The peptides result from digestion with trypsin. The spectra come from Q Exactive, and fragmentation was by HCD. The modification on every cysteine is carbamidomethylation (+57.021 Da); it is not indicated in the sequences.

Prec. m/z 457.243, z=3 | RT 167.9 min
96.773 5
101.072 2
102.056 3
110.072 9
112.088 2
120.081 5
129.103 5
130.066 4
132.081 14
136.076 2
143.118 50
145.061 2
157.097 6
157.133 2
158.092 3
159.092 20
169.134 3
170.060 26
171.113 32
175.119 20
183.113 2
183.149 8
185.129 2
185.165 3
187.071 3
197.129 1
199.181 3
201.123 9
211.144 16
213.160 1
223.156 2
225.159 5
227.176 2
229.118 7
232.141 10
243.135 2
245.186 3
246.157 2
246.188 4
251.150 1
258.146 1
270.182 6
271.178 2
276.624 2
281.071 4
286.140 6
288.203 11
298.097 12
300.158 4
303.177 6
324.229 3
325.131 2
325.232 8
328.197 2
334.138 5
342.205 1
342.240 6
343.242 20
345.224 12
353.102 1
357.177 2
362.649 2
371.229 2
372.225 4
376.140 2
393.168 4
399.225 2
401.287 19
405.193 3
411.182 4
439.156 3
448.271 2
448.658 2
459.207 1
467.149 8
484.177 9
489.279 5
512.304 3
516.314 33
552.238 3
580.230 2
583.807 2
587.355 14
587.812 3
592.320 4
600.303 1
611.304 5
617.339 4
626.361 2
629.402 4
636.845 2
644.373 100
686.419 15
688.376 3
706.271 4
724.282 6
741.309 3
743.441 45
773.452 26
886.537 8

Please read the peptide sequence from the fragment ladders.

The 3+ precursor at m/z 457.243 corresponds to a neutral mass of 1368.707 Da.

The y series is read from the C-terminus and starts from water plus a proton (19.018):
y1 175.119: +156.101 = R
y2 288.203: +113.084 = L/I
y3 401.287: +113.084 = L/I
y4 516.314: +115.027 = D
y5 629.402: +113.088 = L/I
y6 686.419: +57.017 = G
y7 773.452: +87.033 = S
y8 886.537: +113.085 = L/I
The whole peptide (MH+) lies 483.18 above the last y ion, matching unidentified residues

The b series is read from the N-terminus and starts from a proton (1.007):
b? 484.177: +483.170 = unidentified residues
b? 741.309: +257.132 = a gap consistent with A + W, or E + K, or R + T

Reading, N- to C-terminus: <gap 483.170>LSGLDLLR (unresolved stretches are given as masses). L stands for leucine or isoleucine, which have the same mass.

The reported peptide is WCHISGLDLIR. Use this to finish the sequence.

WC(cam)H accounts for the 483.170 gap (calc. 483.169).
The whole peptide comes to 1368.697 Da, against 1368.707 measured.

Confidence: 99%
Interpreted peaks: 516.314: y4 | 773.452: y7 | 175.119: y1 | 159.092: W immonium | 401.287: y3 | 686.419: y6 | 288.203: y2 | 110.072: H immonium | 484.177: b3 | 886.537: y8 | 286.140: int. GLD | 592.320: y10++ | 411.182: int. CHI | 629.402: y5 | 158.092: y1-NH3 | 512.304: y9++ | 741.309: b6 | 271.178: y2-NH3 | 399.225: int. GLDL | 371.229: int. ISGL | 583.807: y10-NH3++ | 112.088: R-NH3 immonium | 342.205: int. LDL | 258.146: int. ISG